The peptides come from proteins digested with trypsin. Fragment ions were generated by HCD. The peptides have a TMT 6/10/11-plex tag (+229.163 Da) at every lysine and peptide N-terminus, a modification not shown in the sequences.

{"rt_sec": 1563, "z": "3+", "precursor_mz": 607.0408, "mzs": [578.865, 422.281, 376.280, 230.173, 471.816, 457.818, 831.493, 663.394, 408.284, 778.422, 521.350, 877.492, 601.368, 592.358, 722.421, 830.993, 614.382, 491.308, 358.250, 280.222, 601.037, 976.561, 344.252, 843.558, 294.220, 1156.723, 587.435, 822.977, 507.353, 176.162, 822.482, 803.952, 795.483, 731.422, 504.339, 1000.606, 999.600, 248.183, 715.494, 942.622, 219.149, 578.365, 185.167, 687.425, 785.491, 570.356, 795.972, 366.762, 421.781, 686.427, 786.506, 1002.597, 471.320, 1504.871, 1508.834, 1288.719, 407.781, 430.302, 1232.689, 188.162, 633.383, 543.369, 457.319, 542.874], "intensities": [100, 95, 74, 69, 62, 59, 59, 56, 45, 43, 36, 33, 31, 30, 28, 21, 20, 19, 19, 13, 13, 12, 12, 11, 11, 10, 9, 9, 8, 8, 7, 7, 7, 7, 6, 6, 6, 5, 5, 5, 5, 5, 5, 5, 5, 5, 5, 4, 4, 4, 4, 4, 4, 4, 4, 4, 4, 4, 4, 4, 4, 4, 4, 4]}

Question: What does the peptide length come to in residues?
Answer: The peptide has 10 residues.

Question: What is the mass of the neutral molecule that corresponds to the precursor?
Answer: 1818.101 Da, which is the difference m/z − 1.00728 multiplied by 3.

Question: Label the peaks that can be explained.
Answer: y1 (376.28) | y2 (491.31) | y3 (592.36) | y4 (663.39) | y5 (778.42) | y6 (877.49) | y7 (976.56) | y9 (1232.69) | b1 (587.44) | b1(2+) (294.22) | b2 (715.49) | b2(2+) (358.25) | b3 (843.56) | b3(2+) (422.28) | b4 (942.62) | b4(2+) (471.82) | b5(2+) (521.35) | b6 (1156.72) | b6(2+) (578.87) | b7(2+) (614.38) | b9(2+) (722.42) | b6-NH3(2+) (570.36) | prec-H2O(3+) (601.04) | prec-NH3(3+) (601.37) | cleaved tag (230.17)

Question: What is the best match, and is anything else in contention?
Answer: KQQVVDATDK
Certainty: very strong

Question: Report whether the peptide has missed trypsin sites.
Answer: Missed cleavages: 1; C-terminal to K1.

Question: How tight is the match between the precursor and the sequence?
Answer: Theoretical m/z = 607.0346, thus error = +10.2 ppm.

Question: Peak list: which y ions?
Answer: y1, y2, y3, y4, y5, y6, y7 and y9.

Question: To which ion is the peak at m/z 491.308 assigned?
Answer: The peak at m/z 491.308 is the ion y2, which here means the last 2 residues (DK), charge 1+.